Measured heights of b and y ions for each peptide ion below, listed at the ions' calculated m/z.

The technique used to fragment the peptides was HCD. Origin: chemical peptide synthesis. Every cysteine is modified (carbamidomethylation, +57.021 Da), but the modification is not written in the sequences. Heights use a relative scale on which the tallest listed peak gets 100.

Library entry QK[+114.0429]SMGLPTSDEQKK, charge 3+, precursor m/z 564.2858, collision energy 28
[147.113, 4] y1
[275.208, 2] y2
[367.688, 3] y6^2
[371.204, 2] b2
[380.195, 1] b6^2
[403.266, 1] y3
[418.211, 1] y7^2
[428.721, 1] b7^2
[458.236, 4] b3
[466.738, 100] y8^2
[523.280, 1] y9^2
[532.309, 3] y4
[551.791, 2] y10^2
[617.311, 1] y11^2
[646.298, 6] b5
[647.336, 5] y5
[660.827, 6] y12^2
[734.368, 18] y6
[759.382, 18] b6
[781.896, 2] y13^2
[835.416, 21] y7
[932.468, 36] y8

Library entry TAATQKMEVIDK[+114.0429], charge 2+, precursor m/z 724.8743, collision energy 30
[173.092, 29] b2
[244.129, 14] b3
[261.156, 70] y1
[345.177, 6] b4
[376.183, 100] y2
[473.235, 9] b5
[480.745, 2] b9^2
[489.267, 31] y3
[588.335, 9] y4
[601.330, 20] b6
[603.313, 5] y9^2
[638.832, 9] y10^2
[674.350, 3] y11^2
[717.378, 7] y5
[732.371, 12] b7
[848.418, 6] y6
[861.413, 25] b8
[960.482, 39] b9
[976.513, 11] y7
[1073.566, 33] b10
[1104.572, 7] y8
[1188.593, 23] b11
[1205.620, 15] y9
[1276.657, 6] y10

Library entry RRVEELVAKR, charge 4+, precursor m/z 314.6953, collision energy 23
[175.119, 9] y1
[187.629, 7] y3^2
[237.163, 3] y4^2
[271.164, 5] b4^2
[293.705, 3] y5^2
[303.214, 16] y2
[315.191, 100] y8^3
[335.685, 71] b5^2
[367.224, 3] y9^3
[374.251, 59] y3
[392.227, 93] b6^2
[441.761, 23] b7^2
[473.319, 6] y4
[477.280, 3] b8^2